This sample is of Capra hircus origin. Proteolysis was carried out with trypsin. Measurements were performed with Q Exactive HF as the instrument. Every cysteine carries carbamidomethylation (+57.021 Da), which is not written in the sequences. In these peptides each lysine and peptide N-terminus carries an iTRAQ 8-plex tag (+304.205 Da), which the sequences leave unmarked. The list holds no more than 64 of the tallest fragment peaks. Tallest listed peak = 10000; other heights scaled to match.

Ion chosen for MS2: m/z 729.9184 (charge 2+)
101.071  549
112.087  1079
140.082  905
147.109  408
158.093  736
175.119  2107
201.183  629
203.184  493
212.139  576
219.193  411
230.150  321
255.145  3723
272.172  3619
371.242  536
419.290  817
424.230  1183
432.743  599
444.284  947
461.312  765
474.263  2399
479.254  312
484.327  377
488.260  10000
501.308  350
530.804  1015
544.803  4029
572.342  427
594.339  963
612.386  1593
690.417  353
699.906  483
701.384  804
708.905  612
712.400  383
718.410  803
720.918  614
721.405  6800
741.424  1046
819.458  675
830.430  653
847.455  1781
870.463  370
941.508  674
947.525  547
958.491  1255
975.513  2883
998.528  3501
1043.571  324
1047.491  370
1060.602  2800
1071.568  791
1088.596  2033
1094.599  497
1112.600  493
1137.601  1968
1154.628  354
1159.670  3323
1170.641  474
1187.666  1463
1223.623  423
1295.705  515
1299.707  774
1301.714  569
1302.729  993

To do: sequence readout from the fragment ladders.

The 2+ precursor at m/z 729.9184 corresponds to a neutral mass of 1457.822 Da.

We read the y series from the C-terminus, starting from water plus a proton (19.018):
y1 175.119: +156.101 = R
y2 272.172: +97.053 = P
y3 371.242: +99.070 = V
y4 484.327: +113.085 = L/I
y5 612.386: +128.059 = Q
y6 741.424: +129.038 = E
y7 870.463: +129.039 = E
y8 941.508: +71.045 = A
y9 998.528: +57.020 = G
The whole peptide (MH+) lies 460.30 above the last y ion, matching R with the terminal +304.21

b series read N-terminus first; origin at a proton (1.007):
b1 461.312: +460.305 = R with the terminal +304.21
b 718.410: +257.098 = maybe A + W, or C(+57.02) + P, or E + Q; order not shown
b 847.455: +129.045 = E
b 975.513: +128.058 = Q
b 1088.596: +113.083 = L/I
b 1187.666: +99.070 = V
Last b -> MH+ - H2O (whole peptide): 253.15 = maybe P + R; order not shown

The assignment is RGAEEQLVPR, and calculation gives its mass as 1457.826 Da. Caveat: nothing in these steps tells L from I.

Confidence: 99%
What each peak is: 488.260 -> b6^2+ | 721.405 -> precursor-NH3^2+ | 544.803 -> b7^2+ | 255.145 -> y2-NH3 | 272.172 -> y2 | 998.528 -> y9 | 1159.670 -> a8 | 975.513 -> b6 | 1060.602 -> a7 | 175.119 -> y1 | 1088.596 -> b7 | 847.455 -> b5 | 612.386 -> y5 | 1187.666 -> b8 | 958.491 -> b6-NH3 | 424.230 -> b5^2+ | 112.087 -> imm R-NH3 | 741.424 -> y6 | 594.339 -> b8^2+ | 701.384 -> b4-NH3 | 718.410 -> b4 | 1071.568 -> b7-NH3 | 461.312 -> b1 | 158.093 -> y1-NH3 | 819.458 -> a5 | 941.508 -> y8 | 830.430 -> b5-NH3 | 720.918 -> precursor-H2O^2+ | 101.071 -> imm Q | 947.525 -> a6 | 371.242 -> y3 | 1170.641 -> b8-NH3 | 572.342 -> b3-NH3 | 484.327 -> y4 | 870.463 -> y7 | 690.417 -> a4 | 501.308 -> b2-NH3 | 479.254 -> b6-H2O^2+